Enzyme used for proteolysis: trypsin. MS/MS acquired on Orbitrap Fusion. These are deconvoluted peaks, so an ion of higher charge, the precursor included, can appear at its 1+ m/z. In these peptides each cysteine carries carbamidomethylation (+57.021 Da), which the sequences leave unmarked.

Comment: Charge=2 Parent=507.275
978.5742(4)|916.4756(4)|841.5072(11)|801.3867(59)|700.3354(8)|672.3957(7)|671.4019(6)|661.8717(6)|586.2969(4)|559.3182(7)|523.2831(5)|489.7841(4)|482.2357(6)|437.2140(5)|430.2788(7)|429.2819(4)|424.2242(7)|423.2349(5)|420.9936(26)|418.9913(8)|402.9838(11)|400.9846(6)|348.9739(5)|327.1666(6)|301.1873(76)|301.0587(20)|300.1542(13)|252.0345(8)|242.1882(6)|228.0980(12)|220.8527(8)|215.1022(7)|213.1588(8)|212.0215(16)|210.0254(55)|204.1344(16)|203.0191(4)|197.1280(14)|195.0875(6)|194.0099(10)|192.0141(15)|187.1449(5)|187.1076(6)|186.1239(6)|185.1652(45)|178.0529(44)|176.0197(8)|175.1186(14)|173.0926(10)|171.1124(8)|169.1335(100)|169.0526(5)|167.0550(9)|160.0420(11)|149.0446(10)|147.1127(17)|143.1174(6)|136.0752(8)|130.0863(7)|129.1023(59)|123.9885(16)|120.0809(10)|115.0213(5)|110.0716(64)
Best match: VITNYFTR
Probability correct: 0.99
Formula: C47H72N12O13
Calculated monoisotopic mass: 1012.5342 Da
Bond coverage: 5 of 7
Precursor neutral mass: 1012.535 Da
Stretches of unproven order: V1-I2, F6-T7
Assignments: 801.3867 (y6), 185.1652 (a2), 175.1186 (y1), 120.0809 (imm F), 136.0752 (imm Y), 213.1588 (b2), 700.3354 (y5), 423.2349 (y3), 586.2969 (y4)